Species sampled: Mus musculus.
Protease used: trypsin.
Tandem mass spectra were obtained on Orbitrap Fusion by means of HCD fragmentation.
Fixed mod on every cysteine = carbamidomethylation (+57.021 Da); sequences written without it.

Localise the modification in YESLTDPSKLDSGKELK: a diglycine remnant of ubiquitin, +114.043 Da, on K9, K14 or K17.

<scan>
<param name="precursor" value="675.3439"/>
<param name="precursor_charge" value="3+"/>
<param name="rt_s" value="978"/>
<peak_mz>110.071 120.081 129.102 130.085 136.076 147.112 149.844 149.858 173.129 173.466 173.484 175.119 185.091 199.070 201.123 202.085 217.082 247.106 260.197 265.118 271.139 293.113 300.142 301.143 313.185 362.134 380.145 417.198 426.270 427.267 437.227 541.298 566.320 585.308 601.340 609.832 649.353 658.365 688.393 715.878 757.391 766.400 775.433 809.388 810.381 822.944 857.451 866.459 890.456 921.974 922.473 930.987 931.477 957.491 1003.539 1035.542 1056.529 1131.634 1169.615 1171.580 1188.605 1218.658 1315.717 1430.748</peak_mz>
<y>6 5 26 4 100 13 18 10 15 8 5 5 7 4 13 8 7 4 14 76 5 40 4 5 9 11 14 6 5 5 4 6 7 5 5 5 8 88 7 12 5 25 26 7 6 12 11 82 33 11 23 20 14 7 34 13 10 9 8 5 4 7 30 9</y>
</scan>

Judged by y1 at 147.112 and y2 at 260.197, the fit is to K14 and not to K17. Looking at y6 at 775.433, y7 at 890.456 and y8 at 1003.539, the match is with K14, not with K9. It is on K14, making the peptide YESLTDPSKLDSGK[+114.0429]ELK.

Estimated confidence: confident
Matched peaks:
147.11 → y1
260.20 → y2
688.39 → y5
775.43 → y6
890.46 → y7
1003.54 → y8
1131.63 → y9
566.32 → y9²⁺
1218.66 → y10
609.83 → y10²⁺
1315.72 → y11
658.37 → y11²⁺
1430.75 → y12
715.88 → y12²⁺
766.40 → y13²⁺
822.94 → y14²⁺
866.46 → y15²⁺
930.99 → y16²⁺
293.11 → b2
380.15 → b3
129.10 → y1-H2O
130.09 → y1-NH3
649.35 → y11-H2O²⁺
757.39 → y13-H2O²⁺
857.45 → y15-H2O²⁺
921.97 → y16-H2O²⁺
922.47 → y16-NH3²⁺
362.13 → b3-H2O
809.39 → b14-H2O²⁺
265.12 → a2
173.13 → int(SL-CO)
185.09 → int(PS)
199.07 → int(ES-H2O)
201.12 → int(SL)
217.08 → int(ES)
313.19 → int(PSK)
417.20 → int(SLTD)
426.27 → int(PSKL)
541.30 → int(PSKLD)
136.08 → imm. Y